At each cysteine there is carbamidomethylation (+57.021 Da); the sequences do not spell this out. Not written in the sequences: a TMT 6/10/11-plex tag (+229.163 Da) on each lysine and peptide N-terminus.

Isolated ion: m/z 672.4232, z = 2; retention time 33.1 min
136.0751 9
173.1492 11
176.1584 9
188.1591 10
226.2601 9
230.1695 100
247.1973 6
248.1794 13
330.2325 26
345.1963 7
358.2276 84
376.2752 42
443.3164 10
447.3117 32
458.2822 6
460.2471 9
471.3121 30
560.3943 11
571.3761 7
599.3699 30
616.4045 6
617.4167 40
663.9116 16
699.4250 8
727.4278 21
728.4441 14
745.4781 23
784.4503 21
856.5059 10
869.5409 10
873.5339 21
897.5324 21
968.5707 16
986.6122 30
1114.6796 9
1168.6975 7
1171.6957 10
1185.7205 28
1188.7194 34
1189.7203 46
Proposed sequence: QLQQGLAK
Probability: 0.99
Runners-up: none close
Mods: only the fixed ones
Monoisotopic mass: 1342.8338 Da
Bond coverage: 7 of 7
From protein: Transformation/transcription domain-associated protein (TRRAP, Q9Y4A5)
Location: 3339-3346
Protein's organism: Homo sapiens
Peak identities: intact tag 230.1695 | a1 330.2325 | b1 358.2276 | y1 376.2752 | a2 443.3164 | y2 447.3117 | b2 471.3121 | y3 560.3943 | a3 571.3761 | b3 599.3699 | y4 617.4167 | p-NH3^2+ 663.9116 | b4 727.4278 | y5-NH3 728.4441 | y5 745.4781 | b5 784.4503 | y6-NH3 856.5059 | a6 869.5409 | y6 873.5339 | b6 897.5324 | b7 968.5707 | y7 986.6122

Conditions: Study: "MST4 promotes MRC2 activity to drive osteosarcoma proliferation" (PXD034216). The sample was sourced from Homo sapiens. Recorded for this sample: strain: SaOS-2; material: osteosarcoma cells; tmt mix: MST4 overexpression and empty vector control, three replicates each. Protein cleavage by trypsin. Run on Orbitrap Fusion, fragmented with HCD.